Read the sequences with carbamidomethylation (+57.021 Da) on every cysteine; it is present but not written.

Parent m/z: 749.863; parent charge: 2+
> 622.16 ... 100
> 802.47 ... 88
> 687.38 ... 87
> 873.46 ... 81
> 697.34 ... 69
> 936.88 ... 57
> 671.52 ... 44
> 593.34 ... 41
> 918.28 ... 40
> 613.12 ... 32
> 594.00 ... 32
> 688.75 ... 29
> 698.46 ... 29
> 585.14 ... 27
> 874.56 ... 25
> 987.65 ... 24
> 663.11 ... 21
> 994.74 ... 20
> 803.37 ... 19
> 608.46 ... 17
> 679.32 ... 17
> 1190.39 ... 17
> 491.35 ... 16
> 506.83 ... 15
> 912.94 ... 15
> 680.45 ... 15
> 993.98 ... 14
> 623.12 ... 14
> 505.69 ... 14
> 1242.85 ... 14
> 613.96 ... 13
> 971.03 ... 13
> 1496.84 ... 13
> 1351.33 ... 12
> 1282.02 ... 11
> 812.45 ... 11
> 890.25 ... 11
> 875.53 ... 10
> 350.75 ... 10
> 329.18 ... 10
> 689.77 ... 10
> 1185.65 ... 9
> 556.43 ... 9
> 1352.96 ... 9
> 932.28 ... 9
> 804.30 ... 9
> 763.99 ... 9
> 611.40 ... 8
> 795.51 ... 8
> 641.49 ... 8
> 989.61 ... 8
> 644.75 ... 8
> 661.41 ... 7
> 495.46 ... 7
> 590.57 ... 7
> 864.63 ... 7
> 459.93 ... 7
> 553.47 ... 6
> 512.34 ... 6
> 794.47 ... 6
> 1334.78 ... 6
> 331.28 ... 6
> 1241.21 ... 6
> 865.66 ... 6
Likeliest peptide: [Formyl]-EVGPTNADPVCLAK, 0.75; none of these, 0.25
Neutral mass: 1497.711 Da
Ion assignments: 331.28: y3 | 491.35: y4 | 512.34: b5 | 593.34: y11(2+) | 622.16: y12(2+) | 671.52: y13(2+) | 679.32: b7-H2O | 687.38: y6 | 697.34: b7 | 698.46: b7 13C | 794.47: b8-H2O | 802.47: y7 | 803.37: y7 13C | 812.45: b8 | 873.46: y8 | 874.56: y8 13C | 987.65: y9 | 1185.65: y11 | 1334.78: b13-H2O

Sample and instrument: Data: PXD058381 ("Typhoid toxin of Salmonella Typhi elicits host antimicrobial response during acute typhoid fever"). The sample material stems from Homo sapiens. Plasma immunodepleted of 14 abundant proteins (MARS-14), acetone precipitated, S-Trap trypsin digestion; nanoLC (125 min gradient, C18) on Orbitrap Elite, label-free quantification with MaxQuant. Conditions of this sample: material: blood plasma, immunodepleted of 14 abundant proteins. The digestion used trypsin. Note that the data were acquired on LTQ Orbitrap Elite with CID fragmentation. Fragment masses are of low resolution, good to about 0.5 m/z.